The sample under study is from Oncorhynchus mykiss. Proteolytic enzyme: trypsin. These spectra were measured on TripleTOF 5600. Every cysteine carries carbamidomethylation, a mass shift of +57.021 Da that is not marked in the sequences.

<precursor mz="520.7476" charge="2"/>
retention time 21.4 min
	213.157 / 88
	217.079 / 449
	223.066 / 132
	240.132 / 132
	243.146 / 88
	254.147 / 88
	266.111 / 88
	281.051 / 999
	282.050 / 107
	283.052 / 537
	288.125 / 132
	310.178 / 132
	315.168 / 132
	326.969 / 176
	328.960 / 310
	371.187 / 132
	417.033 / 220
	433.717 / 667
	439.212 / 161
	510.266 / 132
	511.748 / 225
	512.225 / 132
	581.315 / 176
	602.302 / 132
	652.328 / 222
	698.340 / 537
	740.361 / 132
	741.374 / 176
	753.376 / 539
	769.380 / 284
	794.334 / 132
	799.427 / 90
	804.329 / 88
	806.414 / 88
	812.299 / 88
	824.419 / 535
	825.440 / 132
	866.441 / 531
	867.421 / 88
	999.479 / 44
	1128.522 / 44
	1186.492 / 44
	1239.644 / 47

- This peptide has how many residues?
  Residues: 10.

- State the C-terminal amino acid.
  Lysine, written K.

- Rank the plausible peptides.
    SEATAAAEYK | very strong

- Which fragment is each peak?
  m/z 310.178: y2
m/z 439.212: y3
m/z 652.328: y6
m/z 753.376: y7
m/z 824.419: y8
m/z 217.079: b2
m/z 806.414: y8-18
m/z 511.748: p-18^2
m/z 512.225: p-17^2
m/z 315.168: internal-ATAA